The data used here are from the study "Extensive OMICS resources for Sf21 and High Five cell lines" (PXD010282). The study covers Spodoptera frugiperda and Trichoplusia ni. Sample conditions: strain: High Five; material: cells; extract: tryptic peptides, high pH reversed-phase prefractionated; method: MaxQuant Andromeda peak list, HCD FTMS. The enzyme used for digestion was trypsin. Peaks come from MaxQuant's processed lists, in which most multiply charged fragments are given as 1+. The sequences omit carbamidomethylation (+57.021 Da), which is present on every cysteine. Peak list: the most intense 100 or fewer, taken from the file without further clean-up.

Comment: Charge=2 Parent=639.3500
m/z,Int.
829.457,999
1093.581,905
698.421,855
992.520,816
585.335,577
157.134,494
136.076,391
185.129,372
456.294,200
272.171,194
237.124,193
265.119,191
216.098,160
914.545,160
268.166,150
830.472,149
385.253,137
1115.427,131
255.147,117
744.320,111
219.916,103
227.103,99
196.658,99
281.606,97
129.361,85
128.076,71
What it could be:
- ALTYMLEALPR, 0.99
Modifications: none | Formula: C58H96N14O16S | Monoisotopic mass: 1276.6849 Da | Intensity explained: 84% | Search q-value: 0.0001 | Residues the ladder does not order: A1-L2, P10-R11
Interpreted peaks: 136.076: imm(Y) | 157.134: a2 | 185.129: b2 | 237.124: int(TY-CO) | 255.147: y2-NH3 | 265.119: int(TY) | 268.166: b3-H2O | 272.171: y2 | 385.253: y3 | 456.294: y4 | 585.335: y5 | 698.421: y6 | 829.457: y7 | 992.520: y8 | 1093.581: y9